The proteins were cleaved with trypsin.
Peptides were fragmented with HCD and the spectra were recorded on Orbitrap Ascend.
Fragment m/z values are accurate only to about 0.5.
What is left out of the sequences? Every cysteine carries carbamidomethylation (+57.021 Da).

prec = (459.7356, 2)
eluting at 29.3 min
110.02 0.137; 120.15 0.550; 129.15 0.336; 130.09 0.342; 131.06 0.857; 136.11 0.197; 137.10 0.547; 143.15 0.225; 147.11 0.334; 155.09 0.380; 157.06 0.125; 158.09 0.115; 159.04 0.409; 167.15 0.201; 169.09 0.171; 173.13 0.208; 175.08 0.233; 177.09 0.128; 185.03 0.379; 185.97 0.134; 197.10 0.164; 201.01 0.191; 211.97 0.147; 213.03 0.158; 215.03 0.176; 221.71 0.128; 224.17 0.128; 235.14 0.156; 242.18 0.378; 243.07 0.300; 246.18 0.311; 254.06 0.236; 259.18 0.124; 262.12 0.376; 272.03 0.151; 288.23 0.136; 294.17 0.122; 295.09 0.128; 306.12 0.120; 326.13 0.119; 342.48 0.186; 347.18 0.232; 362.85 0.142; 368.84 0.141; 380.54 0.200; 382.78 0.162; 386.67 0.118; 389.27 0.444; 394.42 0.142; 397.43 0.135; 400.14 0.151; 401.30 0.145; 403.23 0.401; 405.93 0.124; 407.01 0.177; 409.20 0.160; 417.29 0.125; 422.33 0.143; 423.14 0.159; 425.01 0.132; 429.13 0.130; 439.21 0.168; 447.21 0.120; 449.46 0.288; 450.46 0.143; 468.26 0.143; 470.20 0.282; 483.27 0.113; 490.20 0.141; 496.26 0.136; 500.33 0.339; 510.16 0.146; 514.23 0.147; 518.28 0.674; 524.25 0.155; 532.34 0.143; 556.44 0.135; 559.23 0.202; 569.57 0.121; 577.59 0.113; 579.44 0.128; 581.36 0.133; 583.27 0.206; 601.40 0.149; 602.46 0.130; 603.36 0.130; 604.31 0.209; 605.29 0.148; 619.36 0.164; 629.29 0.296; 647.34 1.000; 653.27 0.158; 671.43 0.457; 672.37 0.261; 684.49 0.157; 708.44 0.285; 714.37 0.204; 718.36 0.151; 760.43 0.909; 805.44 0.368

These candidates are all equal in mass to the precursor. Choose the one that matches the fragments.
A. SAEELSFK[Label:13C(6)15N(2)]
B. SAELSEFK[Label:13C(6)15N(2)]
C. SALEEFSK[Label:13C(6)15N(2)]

The answer is C, SALEEFSK[Label:13C(6)15N(2)]. Matched b and y ions per candidate: 7 for A, 8 for B and 11 for C.

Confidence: very strong
Identified fragments: F immonium (120.15), a2 (131.06), y1-H2O (137.10), y1 (155.09), b2 (159.04), y2-H2O (224.17), y2 (242.18), y3 (389.27), y4 (518.28), y5 (647.34), y6 (760.43)